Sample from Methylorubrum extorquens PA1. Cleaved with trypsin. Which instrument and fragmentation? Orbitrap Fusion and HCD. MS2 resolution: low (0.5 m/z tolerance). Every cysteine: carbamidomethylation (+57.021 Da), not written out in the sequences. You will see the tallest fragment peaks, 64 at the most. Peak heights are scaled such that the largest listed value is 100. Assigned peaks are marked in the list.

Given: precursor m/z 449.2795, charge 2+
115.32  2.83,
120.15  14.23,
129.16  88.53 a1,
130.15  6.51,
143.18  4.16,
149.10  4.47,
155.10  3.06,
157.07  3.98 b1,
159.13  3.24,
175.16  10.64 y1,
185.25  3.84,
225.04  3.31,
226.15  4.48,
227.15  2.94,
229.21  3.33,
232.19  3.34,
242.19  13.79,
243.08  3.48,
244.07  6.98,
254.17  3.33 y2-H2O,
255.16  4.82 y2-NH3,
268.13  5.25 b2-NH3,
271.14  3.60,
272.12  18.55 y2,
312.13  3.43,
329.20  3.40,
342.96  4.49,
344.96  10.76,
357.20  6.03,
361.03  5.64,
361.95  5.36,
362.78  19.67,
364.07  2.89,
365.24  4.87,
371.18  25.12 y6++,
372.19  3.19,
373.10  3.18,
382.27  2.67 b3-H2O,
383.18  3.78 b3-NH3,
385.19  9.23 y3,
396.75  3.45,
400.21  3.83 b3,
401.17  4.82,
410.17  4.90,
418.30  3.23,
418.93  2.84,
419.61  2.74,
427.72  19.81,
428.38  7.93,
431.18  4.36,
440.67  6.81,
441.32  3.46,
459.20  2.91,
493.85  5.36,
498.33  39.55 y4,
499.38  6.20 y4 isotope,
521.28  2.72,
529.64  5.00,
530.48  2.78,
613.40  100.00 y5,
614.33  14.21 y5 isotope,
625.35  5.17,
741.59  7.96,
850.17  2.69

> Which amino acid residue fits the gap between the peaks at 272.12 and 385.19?
The difference is 113.07, which corresponds to leucine or isoleucine (L/I), residue mass 113.08.

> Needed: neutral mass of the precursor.
896.544 Da, found by subtracting 1.00728 from the m/z and multiplying the difference by 2.

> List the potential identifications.
1. (carb)-LKDLIPR, 90%

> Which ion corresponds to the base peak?
The peak at m/z 613.40 comes from y5, that is, the last 5 residues (DLIPR), charge 1+.

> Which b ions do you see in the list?
b1 and b3.